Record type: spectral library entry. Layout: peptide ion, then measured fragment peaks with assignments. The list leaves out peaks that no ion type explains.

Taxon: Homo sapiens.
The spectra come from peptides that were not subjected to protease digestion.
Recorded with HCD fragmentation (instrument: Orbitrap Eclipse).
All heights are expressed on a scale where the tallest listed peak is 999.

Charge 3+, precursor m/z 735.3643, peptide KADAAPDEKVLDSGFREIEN
1179.562 = 999 [y10], 1066.474 = 965 [y9], 951.457 = 729 [y8], 798.358 = 452 [b8], 669.320 = 410 [b7], 513.268 = 409 [b10++],
934.427 = 386 [y8-NH3], 729.689 = 375 [precursor-NH3+++], 1278.636 = 345 [y11], 1162.530 = 342 [y10-NH3], 927.465 = 317 [b9 iso1], 457.240 = 310 [b5],
926.456 = 277 [b9], 342.126 = 252 [PDE internal], 1049.469 = 245 [y9-NH3], 864.414 = 225 [y7], 874.431 = 216 [y15++], 133.061 = 203 [y1],
660.337 = 151 [y5], 244.094 = 137 [y2-H2O], 200.138 = 131 [b2], 298.134 = 129 [b3-NH3], 569.802 = 113 [b11++], 315.160 = 112 [b3],
386.203 = 101 [b4]
ID confidence: very high, 99%